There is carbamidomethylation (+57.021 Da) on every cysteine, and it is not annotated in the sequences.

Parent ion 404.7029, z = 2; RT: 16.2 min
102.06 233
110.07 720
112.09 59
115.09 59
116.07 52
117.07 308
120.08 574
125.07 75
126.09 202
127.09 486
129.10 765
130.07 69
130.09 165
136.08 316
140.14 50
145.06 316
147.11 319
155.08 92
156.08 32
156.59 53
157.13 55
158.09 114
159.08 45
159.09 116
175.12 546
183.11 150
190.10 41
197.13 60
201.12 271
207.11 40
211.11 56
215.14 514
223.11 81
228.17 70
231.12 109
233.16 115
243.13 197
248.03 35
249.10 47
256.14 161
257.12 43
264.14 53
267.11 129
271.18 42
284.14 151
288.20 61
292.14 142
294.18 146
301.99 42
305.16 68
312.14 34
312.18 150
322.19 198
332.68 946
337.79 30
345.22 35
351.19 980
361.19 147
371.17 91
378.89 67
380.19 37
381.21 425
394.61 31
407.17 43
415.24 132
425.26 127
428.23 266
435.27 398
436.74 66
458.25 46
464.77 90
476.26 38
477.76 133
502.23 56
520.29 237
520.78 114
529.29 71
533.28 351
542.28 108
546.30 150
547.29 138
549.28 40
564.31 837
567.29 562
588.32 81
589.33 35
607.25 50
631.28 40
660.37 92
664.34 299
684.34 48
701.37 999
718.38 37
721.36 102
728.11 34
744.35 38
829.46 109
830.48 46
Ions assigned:
- 117.07: a2
- 120.08: imm(F)
- 129.10: y1-H2O
- 130.09: y1-NH3
- 145.06: b2
- 147.11: y1
- 159.09: imm(W)
- 294.18: y2
- 332.68: y5^2
- 361.19: y6^2
- 381.21: y3
- 549.28: y4-H2O
- 567.29: y4
- 664.34: y5
- 721.36: y6
Potential peptides:
#1 SGPWSFK [99%]
Modifications: none; Mass error: -0.4 ppm; Explained intensity: 29%; Cleavages seen: 6 of 6; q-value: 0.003; Protein: Secreted protein (SCO2780, Q9L074); Residues: 50-56; Protein's organism: Streptomyces coelicolor

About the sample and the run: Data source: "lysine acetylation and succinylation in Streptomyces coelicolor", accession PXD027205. The biological source of the sample is Streptomyces coelicolor. Experimental condition: strain: M145; material: mycelium cells; medium: TSB with 50 mM glucose; time: log phase, 2 days. The protease here was trypsin. Run on Q Exactive HF-X, fragmented with HCD.